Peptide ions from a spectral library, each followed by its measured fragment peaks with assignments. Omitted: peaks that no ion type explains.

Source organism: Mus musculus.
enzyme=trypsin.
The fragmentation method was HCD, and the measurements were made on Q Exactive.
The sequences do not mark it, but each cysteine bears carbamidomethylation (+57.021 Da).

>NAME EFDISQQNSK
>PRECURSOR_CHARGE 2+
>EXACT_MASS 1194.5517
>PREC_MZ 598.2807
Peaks
1) 84.045 [14] (imm(E-H2O))
2) 84.081 [28] (imm(K-NH3))
3) 86.097 [100] (imm(L/I))
4) 88.039 [10] (imm(D))
5) 101.071 [11] (imm(Q))
6) 102.055 [12] (a1)
7) 120.080 [35] (imm(F))
8) 129.102 [32] (y1-H2O)
9) 130.086 [7] (y1-NH3)
10) 147.112 [12] (y1)
11) 183.112 [5] (int IS-H2O)
12) 201.123 [37] (int IS)
13) 216.097 [10] (int SQ)
14) 234.144 [13] (y2)
15) 249.122 [52] (a2)
16) 259.107 [40] (b2-H2O)
17) 263.102 [6] (int FD)
18) 277.117 [7] (b2)
19) 331.160 [9] (y3-NH3)
20) 344.154 [5] (int SQQ)
21) 348.187 [25] (y3)
22) 374.133 [45] (b3-H2O)
23) 392.144 [11] (b3)
24) 458.200 [6] (int SQQN)
25) 458.233 [8] (y4-H2O)
26) 459.219 [32] (y4-NH3)
27) 476.245 [17] (y4)
28) 586.292 [6] (y5-H2O)
29) 587.275 [12] (y5-NH3)
30) 604.301 [10] (y5)
31) 673.326 [9] (y6-H2O)
32) 674.308 [12] (y6-NH3)
33) 691.334 [95] (y6)
34) 804.416 [20] (y7)
35) 919.445 [28] (y8)
How sure: 0.99